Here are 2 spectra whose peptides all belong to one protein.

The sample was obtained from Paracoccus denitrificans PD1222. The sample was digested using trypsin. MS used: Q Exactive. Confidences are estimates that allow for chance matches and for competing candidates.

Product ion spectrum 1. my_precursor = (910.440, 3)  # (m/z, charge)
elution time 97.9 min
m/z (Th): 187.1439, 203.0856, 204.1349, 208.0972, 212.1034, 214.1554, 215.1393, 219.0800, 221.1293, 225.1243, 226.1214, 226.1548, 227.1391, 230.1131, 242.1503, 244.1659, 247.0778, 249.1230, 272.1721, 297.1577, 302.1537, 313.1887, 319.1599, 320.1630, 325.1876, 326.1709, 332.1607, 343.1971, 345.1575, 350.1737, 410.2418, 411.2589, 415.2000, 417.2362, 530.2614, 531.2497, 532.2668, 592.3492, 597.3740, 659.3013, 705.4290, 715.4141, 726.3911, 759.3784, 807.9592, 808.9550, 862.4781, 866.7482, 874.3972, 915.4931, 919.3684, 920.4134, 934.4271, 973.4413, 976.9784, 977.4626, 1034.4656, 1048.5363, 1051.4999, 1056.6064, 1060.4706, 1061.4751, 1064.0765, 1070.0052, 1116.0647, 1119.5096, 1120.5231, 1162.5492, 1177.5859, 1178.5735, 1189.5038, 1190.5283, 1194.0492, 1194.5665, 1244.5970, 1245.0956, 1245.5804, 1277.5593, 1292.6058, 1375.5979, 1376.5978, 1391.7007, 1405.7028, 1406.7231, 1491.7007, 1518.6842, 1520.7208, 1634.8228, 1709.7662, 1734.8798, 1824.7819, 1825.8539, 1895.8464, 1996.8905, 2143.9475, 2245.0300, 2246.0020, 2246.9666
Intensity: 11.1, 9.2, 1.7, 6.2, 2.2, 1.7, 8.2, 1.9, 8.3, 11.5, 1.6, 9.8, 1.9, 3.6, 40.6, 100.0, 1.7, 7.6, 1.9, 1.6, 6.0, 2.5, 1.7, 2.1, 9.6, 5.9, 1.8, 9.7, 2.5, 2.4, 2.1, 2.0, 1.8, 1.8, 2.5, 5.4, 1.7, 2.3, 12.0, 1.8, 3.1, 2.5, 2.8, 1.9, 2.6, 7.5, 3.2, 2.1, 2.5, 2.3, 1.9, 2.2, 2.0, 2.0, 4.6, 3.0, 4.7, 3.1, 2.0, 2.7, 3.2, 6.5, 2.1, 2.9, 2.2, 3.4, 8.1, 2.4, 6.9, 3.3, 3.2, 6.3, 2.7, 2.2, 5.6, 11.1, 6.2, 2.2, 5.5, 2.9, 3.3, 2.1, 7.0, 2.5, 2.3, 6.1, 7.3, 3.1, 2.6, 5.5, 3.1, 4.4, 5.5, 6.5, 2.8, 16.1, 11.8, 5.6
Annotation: 244.1659 is y2, 715.4141 is y6, 862.4781 is y7, 1048.5363 is y9, 1177.5859 is y10, 1292.6058 is y11, 1405.7028 is y12, 1520.7208 is y13, 1734.8798 is y15, 976.9784 is y17^2+, 1034.4656 is y18^2+, 1070.0052 is y19^2+, 1120.5231 is y20^2+, 1194.0492 is y21^2+, 1244.5970 is y22^2+, 242.1503 is b2, 343.1971 is b3, 226.1548 is y2-18, 227.1391 is y2-17, 1061.4751 is y19-17^2+, 225.1243 is b2-17, 325.1876 is b3-18, 326.1709 is b3-17, 759.3784 is b7-18, 1996.8905 is b18-18, 214.1554 is a2, 187.1439 is TL-28 internal, 212.1034 is QT-18 internal, 215.1393 is TL internal, 219.0800 is SM internal, 221.1293 is TF-28 internal, 230.1131 is QT internal, 249.1230 is TF internal, 320.1630 is FTA internal, 332.1607 is TFT-18 internal, 350.1737 is TFT internal, 1245.0956 is y22^2+ 13C
Peptide: IQTFTADSMTLDLDEGEFSIRDPK
Confidence: almost certain
Other contenders: nothing close

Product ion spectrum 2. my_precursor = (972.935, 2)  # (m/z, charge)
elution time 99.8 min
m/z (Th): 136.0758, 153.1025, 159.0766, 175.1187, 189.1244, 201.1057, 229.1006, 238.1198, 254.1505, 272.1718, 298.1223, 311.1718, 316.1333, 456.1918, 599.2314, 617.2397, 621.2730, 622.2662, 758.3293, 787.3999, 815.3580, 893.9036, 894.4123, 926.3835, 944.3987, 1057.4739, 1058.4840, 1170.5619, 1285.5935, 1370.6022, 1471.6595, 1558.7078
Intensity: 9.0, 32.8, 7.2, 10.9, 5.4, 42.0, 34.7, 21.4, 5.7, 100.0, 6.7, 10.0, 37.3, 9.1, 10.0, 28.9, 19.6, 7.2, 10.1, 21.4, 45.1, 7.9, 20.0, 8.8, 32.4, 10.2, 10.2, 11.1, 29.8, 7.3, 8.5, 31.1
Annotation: 189.1244 is y2, 621.2730 is y6, 758.3293 is y7, 815.3580 is y8, 944.3987 is y9, 1057.4739 is y10, 1170.5619 is y11, 1285.5935 is y12, 1471.6595 is y13, 1558.7078 is y14, 893.9036 is y16^2+, 159.0766 is b2, 926.3835 is y9-18, 238.1198 is b3-18, 456.1918 is b5-18, 298.1223 is PMS-18 internal, 316.1333 is PMS internal, 617.2397 is PMSWD internal, 1058.4840 is y10 13C
Peptide: GTPMSWDLLEGHSDTEGI
Confidence: almost certain
Other contenders: nothing close

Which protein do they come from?
N-acetylneuraminate synthase (Pden_3556, A1B7Y2).

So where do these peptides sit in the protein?
IQTFTADSMTLDLDEGEFSIRDPK (51-74), GTPMSWDLLEGHSDTEGI (341-358).

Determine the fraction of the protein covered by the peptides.
A total of 42 of 358 residues (12%).